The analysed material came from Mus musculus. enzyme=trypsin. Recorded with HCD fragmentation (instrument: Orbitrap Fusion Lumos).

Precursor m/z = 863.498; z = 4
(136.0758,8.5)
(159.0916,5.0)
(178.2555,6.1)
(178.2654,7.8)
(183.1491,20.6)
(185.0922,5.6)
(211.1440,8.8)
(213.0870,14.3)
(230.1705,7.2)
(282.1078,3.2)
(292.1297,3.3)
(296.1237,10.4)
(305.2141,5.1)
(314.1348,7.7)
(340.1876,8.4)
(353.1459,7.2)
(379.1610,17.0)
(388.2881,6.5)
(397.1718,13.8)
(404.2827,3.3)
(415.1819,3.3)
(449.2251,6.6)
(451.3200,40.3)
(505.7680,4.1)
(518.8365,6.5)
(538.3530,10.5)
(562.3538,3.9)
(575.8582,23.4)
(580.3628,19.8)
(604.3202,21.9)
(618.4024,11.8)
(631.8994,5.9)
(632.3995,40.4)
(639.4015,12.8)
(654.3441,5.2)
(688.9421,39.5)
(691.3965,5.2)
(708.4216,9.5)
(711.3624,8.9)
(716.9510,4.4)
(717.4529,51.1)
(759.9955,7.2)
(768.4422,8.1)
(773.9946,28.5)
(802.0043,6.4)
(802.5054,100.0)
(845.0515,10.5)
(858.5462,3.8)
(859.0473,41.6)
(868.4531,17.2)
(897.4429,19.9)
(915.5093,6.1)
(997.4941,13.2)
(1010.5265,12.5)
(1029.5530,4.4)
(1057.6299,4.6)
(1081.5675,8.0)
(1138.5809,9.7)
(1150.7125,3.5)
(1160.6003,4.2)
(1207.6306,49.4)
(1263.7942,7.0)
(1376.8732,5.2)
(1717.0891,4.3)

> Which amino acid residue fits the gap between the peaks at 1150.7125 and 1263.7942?
For a gap of 113.0817, the match is leucine or isoleucine (L/I), with residue mass 113.0841.

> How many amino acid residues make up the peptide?
23 amino acid residues.

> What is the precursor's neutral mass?
Neutral mass = 4 × (m/z − 1.00728) = 3449.963 Da.

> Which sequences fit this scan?
(tmtpro)-VK(tmtpro)AENIIGLGLPDTTIPIEC(cam)QEK(tmtpro)
Assignment confidence: 99%

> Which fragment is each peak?
internal-LP-28 183.1491 | internal-PD-28 185.0922 | internal-LP 211.1440 | internal-PD 213.0870 | internal-PDT-18 296.1237 | cleaved tag 305.2141 | internal-PDT 314.1348 | internal-PIE 340.1876 | b1 404.2827 | internal-PDTT 415.1819 | y1 451.3200 | b4^2+ 518.8365 | y2-18 562.3538 | b5^2+ 575.8582 | y2 580.3628 | y7^2+ 604.3202 | b6^2+ 632.3995 | b7^2+ 688.9421 | y3-17 691.3965 | y3 708.4216 | b8^2+ 717.4529 | b9^2+ 773.9946 | b10^2+ 802.5054 | b11^2+ 859.0473 | y4 868.4531 | y5 997.4941 | b15-17^2+ 1057.6299 | b5 1150.7125 | y7 1207.6306 | b6 1263.7942 | b7 1376.8732 | b11 1717.0891

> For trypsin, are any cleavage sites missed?
Yes: after K2 (1 in all).

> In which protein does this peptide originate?
Titin (Ttn, A2ASS6), residues 19271 to 19293.

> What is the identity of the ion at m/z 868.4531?
At m/z 868.4531: y4, corresponding to the last 4 residues (CQEK), charge 1+.